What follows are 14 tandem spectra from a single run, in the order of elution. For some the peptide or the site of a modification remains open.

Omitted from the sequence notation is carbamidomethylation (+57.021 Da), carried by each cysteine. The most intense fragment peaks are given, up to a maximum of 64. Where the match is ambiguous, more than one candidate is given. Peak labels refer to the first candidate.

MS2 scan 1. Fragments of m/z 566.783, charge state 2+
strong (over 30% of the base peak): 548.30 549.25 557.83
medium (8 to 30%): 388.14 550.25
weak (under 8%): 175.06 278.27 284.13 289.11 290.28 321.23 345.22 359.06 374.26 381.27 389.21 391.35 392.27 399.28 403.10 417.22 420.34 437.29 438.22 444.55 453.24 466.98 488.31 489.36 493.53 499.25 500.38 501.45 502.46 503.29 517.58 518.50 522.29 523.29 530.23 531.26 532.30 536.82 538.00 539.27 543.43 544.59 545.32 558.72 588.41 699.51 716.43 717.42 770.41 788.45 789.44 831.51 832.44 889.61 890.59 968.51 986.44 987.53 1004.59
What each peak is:
y3: 345.22
y4: 501.45
y5: 588.41
y6: 716.43
y7: 831.51
y8++: 466.98
y9++: 502.46
b4: 417.22
b5: 545.32
b7: 788.45
b4-H2O: 399.28
b7-H2O: 770.41
prec-H2O++: 557.83
y6 13C: 717.42
b7 13C: 789.44
Peptide call: EATDQSRPTK, 99%

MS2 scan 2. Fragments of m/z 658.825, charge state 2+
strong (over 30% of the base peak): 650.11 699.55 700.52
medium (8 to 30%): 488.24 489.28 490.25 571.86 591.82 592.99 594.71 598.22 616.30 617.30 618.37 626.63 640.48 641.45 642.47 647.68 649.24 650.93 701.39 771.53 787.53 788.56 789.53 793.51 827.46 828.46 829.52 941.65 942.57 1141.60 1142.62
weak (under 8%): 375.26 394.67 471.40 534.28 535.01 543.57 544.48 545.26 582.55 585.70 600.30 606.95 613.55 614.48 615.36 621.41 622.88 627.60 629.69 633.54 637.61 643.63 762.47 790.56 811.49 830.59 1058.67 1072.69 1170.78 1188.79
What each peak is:
y5: 617.30
b4: 488.24
b6: 700.52
b10: 1170.78
y5-NH3: 600.30
y7-H2O: 811.49
b4-NH3: 471.40
a10: 1142.62
prec-H2O++: 650.11
y5 13C: 618.37
b6 13C: 701.39
Peptide call: [+42.0106]-MNSLPDIEEVK, 75%

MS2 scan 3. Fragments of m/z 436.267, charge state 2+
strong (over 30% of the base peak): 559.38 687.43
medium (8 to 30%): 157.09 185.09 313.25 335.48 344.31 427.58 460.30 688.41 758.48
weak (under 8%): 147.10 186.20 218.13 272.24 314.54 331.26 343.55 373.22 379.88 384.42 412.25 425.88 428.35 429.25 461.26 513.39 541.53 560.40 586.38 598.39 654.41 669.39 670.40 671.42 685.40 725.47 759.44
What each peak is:
y1: 147.10
y2: 218.13
y3: 331.26
y4: 460.30
y5: 559.38
y6: 687.43
y6++: 344.31
y7: 758.48
b2: 185.09
b3: 313.25
b4: 412.25
b6: 654.41
b7: 725.47
y6-H2O: 669.39
y6-NH3: 670.40
y6-H2O++: 335.48
a2: 157.09
prec-H2O++: 427.58
y4 13C: 461.26
y5 13C: 560.40
y6-NH3 13C: 671.42
y6 13C: 688.41
y7 13C: 759.44
Peptide call: LAQVELAK, 99%

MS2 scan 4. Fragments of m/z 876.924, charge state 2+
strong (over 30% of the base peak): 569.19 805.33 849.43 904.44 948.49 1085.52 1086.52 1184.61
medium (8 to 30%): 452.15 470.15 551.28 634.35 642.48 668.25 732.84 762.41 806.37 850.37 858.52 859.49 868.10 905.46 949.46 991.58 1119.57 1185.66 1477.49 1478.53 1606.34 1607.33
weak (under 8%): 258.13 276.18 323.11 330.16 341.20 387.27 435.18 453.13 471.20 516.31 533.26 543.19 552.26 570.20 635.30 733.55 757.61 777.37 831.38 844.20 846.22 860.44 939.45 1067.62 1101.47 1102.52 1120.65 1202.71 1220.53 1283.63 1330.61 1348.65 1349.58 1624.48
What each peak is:
y2: 276.18
y4: 533.26
y5: 634.35
y6: 762.41
y7: 849.43
y8: 948.49
y9: 1085.52
y9++: 543.19
y10: 1184.61
y11: 1283.63
y11++: 642.48
b3: 341.20
b4: 470.15
b5: 569.19
b6: 668.25
b7: 805.33
b8: 904.44
b9: 991.58
b10: 1119.57
b11: 1220.53
b12: 1348.65
y2-H2O: 258.13
y3-H2O: 387.27
y4-NH3: 516.31
y7-H2O: 831.38
y9-H2O: 1067.62
b3-H2O: 323.11
b4-H2O: 452.15
b5-H2O: 551.28
b10-H2O: 1101.47
b11-H2O: 1202.71
b12-H2O: 1330.61
a7: 777.37
prec-H2O++: 868.10
b4 13C: 471.20
b5 13C: 570.20
y5 13C: 635.30
b7 13C: 806.37
y7 13C: 850.37
b8 13C: 905.46
y8 13C: 949.46
y9 13C: 1086.52
b10 13C: 1120.65
y10 13C: 1185.66
b12 13C: 1349.58
Peptide call: [-17.0265]-QQTEVVHVSQTQEEK, 99%

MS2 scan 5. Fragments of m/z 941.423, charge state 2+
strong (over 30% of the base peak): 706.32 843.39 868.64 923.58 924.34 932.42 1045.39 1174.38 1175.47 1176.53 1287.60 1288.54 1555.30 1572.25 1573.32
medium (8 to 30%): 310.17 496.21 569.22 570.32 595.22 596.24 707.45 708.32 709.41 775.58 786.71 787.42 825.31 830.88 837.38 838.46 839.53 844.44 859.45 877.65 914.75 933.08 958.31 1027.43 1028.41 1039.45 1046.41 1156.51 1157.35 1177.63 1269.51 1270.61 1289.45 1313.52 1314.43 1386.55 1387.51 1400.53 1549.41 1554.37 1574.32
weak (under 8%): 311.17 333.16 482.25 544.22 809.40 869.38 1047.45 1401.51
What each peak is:
y2: 310.17
y4: 482.25
y5: 569.22
y6: 706.32
y7: 843.39
y8: 958.31
y9: 1045.39
y10: 1174.38
y11: 1287.60
y12: 1386.55
y13++: 775.58
b3: 333.16
b4: 496.21
b5: 595.22
b6: 708.32
b7: 837.38
b9: 1039.45
b11: 1313.52
b12: 1400.53
b15++: 868.64
y7-H2O: 825.31
y9-H2O: 1027.43
y10-H2O: 1156.51
y11-H2O: 1269.51
a7: 809.40
prec-H2O++: 932.42
y5 13C: 570.32
b5 13C: 596.24
y6 13C: 707.45
b6 13C: 709.41
b7 13C: 838.46
y7 13C: 844.44
y9 13C: 1046.41
y10-H2O 13C: 1157.35
y10 13C: 1175.47
y11-H2O 13C: 1270.61
y11 13C: 1288.54
b11 13C: 1314.43
y12 13C: 1387.51
b12 13C: 1401.51
Peptide call: GFQYVLESDHHSGDYK, 99%

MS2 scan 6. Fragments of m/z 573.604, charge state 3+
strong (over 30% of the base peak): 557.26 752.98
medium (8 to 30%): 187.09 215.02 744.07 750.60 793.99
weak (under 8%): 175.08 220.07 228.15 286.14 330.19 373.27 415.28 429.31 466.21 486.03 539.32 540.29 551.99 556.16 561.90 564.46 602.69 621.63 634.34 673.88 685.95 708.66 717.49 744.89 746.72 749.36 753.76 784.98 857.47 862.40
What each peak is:
y2: 220.07
y6: 749.36
y7: 862.40
y11++: 673.88
y12++: 717.49
y13++: 752.98
b2: 215.02
b3: 286.14
b8: 857.47
b9++: 486.03
b12++: 685.95
b13++: 750.60
b14++: 793.99
a2: 187.09
y13-H2O++ or b7: 744.07
Peptide call: DVASYHALLDREESN, 99%

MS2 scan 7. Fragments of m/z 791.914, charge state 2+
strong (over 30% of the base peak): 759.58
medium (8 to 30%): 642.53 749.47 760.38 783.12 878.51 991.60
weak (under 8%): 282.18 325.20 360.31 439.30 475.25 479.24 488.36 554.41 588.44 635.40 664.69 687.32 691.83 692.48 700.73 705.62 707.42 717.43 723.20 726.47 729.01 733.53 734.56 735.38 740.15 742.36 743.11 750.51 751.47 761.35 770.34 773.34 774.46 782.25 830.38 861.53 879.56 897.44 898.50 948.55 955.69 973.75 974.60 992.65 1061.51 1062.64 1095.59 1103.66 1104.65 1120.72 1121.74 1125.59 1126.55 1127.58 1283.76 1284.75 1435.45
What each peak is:
y3: 360.31
y4: 488.36
y5: 635.40
y6: 749.47
y7: 878.51
y8: 991.60
y9: 1120.72
y10: 1283.76
y10++: 642.53
b8: 948.55
b9: 1095.59
y7-NH3: 861.53
y8-NH3: 974.60
y9-NH3: 1103.66
b3-H2O: 282.18
prec-H2O++: 783.12
y7 13C: 879.56
y8 13C: 992.65
y9-NH3 13C: 1104.65
y9 13C: 1121.74
y10 13C: 1284.75
Peptide call: VTVYELENFQGKR, 99%

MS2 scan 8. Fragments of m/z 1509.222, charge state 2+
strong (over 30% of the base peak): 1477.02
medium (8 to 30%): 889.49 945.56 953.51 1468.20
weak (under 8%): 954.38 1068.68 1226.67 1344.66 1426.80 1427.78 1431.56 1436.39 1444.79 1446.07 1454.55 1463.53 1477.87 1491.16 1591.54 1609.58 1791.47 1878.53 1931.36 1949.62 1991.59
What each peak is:
y9: 953.51
b8: 945.56
b12: 1344.66
b18: 1949.62
y9 13C: 954.38
Peptide call: YRLPSNVDQSALSCSLSADGM[+15.9949]LTFSGPK, 90%

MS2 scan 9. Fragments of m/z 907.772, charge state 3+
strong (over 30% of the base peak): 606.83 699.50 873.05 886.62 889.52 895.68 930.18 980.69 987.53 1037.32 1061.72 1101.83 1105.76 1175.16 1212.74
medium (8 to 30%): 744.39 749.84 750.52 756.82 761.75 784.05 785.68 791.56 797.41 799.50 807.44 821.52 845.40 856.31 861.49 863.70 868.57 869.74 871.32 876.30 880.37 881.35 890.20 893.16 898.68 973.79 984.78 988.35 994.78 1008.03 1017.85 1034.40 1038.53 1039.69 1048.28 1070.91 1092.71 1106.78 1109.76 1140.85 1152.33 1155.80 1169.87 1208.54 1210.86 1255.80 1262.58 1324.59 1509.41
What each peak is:
y6: 791.56
y8: 987.53
y10: 1212.74
y10++: 606.83
y12++: 699.50
y13++: 749.84
y14++: 785.68
y16++: 930.18
y17++: 980.69
y18++: 1037.32
y19++: 1101.83
y20++: 1175.16
y20+++: 784.05
y21++: 1210.86
b10: 1152.33
b12: 1324.59
b7-H2O: 744.39
b8-H2O: 845.40
y8 13C: 988.35
Peptide call: EGDAFELTCEATGKPQPVMVTWVR, 99%

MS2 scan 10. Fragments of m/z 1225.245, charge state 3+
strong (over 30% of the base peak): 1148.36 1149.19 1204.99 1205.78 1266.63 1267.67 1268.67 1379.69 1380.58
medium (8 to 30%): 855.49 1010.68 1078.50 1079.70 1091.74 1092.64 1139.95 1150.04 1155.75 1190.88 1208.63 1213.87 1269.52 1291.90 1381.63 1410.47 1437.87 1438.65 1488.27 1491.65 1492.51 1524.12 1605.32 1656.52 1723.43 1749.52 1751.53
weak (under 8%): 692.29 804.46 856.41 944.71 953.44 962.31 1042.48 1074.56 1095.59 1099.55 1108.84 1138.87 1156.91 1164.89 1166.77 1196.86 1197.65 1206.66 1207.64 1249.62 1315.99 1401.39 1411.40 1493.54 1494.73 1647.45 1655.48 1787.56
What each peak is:
y5: 692.29
y6: 855.49
y10: 1266.63
y11: 1379.69
y20++: 1213.87
y21++: 1291.90
y23++: 1437.87
y29++: 1723.43
b17++: 944.71
b19++: 1091.74
b20++: 1148.36
b21++: 1204.99
b25++: 1410.47
b26++: 1491.65
y10-NH3: 1249.62
b10-H2O: 1074.56
b25-H2O++: 1401.39
y6 13C: 856.41
y10 13C: 1267.67
y11 13C: 1380.58
Peptide call: VEGGTWAVYERPNFSGHMYILPQGEYPEYQR, 90%

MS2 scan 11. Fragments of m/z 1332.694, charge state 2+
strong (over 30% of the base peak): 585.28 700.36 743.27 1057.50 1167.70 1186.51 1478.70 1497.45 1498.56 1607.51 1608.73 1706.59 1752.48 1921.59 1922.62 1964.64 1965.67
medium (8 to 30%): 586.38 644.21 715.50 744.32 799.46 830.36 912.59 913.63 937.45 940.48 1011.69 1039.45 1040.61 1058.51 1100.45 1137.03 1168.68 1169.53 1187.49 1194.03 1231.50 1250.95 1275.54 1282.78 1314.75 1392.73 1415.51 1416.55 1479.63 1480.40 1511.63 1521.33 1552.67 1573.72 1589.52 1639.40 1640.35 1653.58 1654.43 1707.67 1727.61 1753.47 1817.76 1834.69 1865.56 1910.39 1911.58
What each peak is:
y5: 585.28
y6: 700.36
y7: 799.46
y8: 912.59
y9: 1011.69
y11: 1167.70
y12: 1282.78
y14: 1478.70
y15: 1607.51
y16: 1706.59
y21++: 1137.03
b5: 644.21
b6: 743.27
b7: 830.36
b9: 1057.50
b10: 1186.51
b13: 1497.45
b15: 1653.58
b8-H2O: 940.48
b9-H2O: 1039.45
b19++ or b9-NH3: 1040.61
y5 13C: 586.38
b6 13C: 744.32
y8 13C: 913.63
b9 13C: 1058.51
y11 13C: 1168.68
b10 13C: 1187.49
b13 13C: 1498.56
b15 13C: 1654.43
y16 13C: 1707.67
Peptide call: DYIDHVSQVEPVDGVVLVDPELVK, 99%

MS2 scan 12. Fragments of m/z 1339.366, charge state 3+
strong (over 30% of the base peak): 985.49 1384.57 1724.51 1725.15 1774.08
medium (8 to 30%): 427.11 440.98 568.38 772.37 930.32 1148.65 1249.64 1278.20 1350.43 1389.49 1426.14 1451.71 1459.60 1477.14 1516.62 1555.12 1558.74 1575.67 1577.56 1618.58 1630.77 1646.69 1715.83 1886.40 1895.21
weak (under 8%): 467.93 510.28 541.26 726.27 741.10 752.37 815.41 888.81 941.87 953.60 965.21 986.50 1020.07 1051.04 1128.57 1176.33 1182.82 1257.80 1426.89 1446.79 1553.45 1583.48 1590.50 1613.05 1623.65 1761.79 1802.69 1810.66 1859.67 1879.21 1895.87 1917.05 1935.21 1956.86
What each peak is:
y9: 985.49
y10: 1148.65
y11: 1249.64
y14: 1575.67
y15: 1646.69
y27++: 1555.12
y28++: 1590.50
y31++: 1725.15
y32++: 1774.08
b5: 568.38
b23++: 1278.20
b25++: 1384.57
b27++: 1516.62
b34++: 1879.21
y14-NH3: 1558.74
y31-H2O++: 1715.83
y34-H2O++: 1886.40
b26-H2O++ or b26-NH3++: 1426.14
y9 13C: 986.50
Peptide call: IIELVPDGAPYITCITKEENIANIVTYPDDGLIDLK, 90%

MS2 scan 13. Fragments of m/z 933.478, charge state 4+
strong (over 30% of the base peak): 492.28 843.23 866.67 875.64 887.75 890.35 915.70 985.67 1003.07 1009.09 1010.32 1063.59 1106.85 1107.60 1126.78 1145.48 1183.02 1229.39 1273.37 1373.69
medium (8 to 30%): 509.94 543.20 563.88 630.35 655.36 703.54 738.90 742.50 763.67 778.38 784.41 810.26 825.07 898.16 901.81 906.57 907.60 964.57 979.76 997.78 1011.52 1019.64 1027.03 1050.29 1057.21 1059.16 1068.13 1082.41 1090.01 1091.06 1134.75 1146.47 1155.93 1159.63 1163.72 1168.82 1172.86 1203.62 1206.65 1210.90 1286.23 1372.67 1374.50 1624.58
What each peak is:
y8: 875.64
y11: 1126.78
y23+++: 866.67
y24+++: 890.35
y27+++: 985.67
y28+++: 1009.09
y31+++: 1145.48
y32+++: 1183.02
b7: 778.38
b8: 907.60
b9: 964.57
b11: 1134.75
y18-H2O++: 997.78
Peptide call: ALIDMYAEGVADLDEIVLHYPYIPPGEKEASLAK, 90%

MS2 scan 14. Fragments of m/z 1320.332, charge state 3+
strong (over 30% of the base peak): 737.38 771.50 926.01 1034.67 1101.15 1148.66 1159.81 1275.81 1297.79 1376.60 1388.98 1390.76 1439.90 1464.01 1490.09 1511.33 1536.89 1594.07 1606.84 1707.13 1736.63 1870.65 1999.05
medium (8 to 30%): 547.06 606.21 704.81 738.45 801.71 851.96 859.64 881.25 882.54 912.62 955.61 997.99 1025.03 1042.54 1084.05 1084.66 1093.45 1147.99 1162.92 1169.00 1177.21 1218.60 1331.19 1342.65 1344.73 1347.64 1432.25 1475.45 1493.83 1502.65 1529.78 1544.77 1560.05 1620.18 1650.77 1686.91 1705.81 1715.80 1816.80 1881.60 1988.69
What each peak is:
y6: 737.38
y9: 1034.67
y10: 1147.99
y11: 1218.60
y12: 1275.81
y13: 1388.98
y15: 1606.84
y16: 1705.81
y26++: 1493.83
b7: 859.64
b11: 1344.73
b14: 1686.91
b19++: 1177.21
b22++: 1342.65
b8-H2O: 955.61
b9-NH3: 1084.66
b15-NH3: 1816.80
a13: 1544.77
y6 13C: 738.45
Peptide call: LMDDLDRNKDQEVNFQEYVAFLGALALIYNEALK, 90%

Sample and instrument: Sample origin: Rattus norvegicus. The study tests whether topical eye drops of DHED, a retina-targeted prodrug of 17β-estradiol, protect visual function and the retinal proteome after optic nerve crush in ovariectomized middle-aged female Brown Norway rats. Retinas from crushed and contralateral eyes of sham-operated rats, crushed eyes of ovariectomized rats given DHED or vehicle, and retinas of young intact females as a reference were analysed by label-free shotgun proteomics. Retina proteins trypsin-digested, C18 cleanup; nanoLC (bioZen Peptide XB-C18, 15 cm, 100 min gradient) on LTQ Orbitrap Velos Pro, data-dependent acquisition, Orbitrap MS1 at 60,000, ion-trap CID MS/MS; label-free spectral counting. Sample conditions: strain: Brown Norway; material: retina. The protease used was trypsin. Acquisition was done on LTQ Orbitrap Velos. Fragment masses are of low resolution, good to about 0.5 m/z.